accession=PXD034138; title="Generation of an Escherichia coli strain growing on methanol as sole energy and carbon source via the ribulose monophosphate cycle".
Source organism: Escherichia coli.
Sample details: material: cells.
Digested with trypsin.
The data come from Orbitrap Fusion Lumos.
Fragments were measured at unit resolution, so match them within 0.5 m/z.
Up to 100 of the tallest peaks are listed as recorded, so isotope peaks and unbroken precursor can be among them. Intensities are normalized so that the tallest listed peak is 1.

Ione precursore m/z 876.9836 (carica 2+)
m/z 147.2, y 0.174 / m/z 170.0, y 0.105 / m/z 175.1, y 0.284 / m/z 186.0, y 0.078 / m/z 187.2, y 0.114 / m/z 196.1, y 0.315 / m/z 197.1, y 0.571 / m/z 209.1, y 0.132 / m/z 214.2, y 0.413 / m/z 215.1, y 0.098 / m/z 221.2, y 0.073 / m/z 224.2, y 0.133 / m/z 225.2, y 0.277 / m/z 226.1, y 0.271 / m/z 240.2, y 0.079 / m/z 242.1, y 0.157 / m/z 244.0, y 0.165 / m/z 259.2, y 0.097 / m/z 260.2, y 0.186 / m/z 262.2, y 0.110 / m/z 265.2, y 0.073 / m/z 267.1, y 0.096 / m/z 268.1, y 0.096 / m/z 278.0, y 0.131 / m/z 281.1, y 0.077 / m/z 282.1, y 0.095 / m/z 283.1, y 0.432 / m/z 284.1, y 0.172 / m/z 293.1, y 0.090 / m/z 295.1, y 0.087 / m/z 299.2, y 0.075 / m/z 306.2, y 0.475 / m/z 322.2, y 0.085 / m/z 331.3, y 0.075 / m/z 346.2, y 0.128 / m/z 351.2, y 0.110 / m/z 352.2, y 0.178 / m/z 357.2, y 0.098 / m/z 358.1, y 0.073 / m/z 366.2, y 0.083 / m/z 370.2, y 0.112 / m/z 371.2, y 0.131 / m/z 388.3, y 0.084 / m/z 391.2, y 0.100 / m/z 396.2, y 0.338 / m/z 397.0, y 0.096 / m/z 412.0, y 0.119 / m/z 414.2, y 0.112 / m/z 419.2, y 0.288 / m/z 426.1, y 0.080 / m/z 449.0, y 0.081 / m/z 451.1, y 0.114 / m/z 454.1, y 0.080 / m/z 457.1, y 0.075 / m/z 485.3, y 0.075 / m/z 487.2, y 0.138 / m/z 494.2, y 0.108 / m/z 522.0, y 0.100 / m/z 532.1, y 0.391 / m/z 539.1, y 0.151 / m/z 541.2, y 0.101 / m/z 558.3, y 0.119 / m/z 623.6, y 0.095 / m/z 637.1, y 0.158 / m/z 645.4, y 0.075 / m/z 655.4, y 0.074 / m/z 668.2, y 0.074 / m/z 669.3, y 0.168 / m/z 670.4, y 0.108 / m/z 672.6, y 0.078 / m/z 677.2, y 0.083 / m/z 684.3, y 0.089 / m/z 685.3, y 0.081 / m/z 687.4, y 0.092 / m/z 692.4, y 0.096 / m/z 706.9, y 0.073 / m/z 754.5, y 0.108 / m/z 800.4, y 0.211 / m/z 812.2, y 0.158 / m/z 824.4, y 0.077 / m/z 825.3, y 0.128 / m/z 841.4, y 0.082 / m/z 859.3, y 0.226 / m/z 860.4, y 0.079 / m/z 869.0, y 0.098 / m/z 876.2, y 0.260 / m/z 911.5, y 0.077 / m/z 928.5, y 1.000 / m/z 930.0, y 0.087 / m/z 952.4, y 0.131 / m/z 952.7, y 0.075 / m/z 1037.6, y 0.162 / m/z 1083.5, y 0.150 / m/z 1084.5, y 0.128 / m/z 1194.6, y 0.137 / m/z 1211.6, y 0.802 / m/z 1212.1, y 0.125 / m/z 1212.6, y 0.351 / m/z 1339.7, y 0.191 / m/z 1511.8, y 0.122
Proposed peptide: QLGDKPADVRDVAQLK
Probability: 0.99
Formula: C75H129N23O25 | Theoretical neutral mass: 1751.9530 Da | Precursor mass error: -0.2 ppm | Intensity explained: 30% | Bond coverage: 9 of 15 | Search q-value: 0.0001 | Protein match: Phosphoribosylformylglycinamidine synthase (purL, Q8XA46) | Order taken from the database: Q1-L2, P6-D8, V9-D11, V12-A13
Peak identities:
y1 147.2
a2 214.2
b2 242.1
y2 260.2
b3-18 281.1
b3-17 282.1
b3 299.2
y3-18 370.2
y3-17 371.2
y3 388.3
b4-18 396.2
b4-18 iso1 397.0
b4 414.2
y5 558.3
y6-18 655.4
b7-18 692.4
b8 825.3
y8-17 911.5
y8 928.5
y11-17 1194.6
y11 1211.6
y12 1339.7
y14 1511.8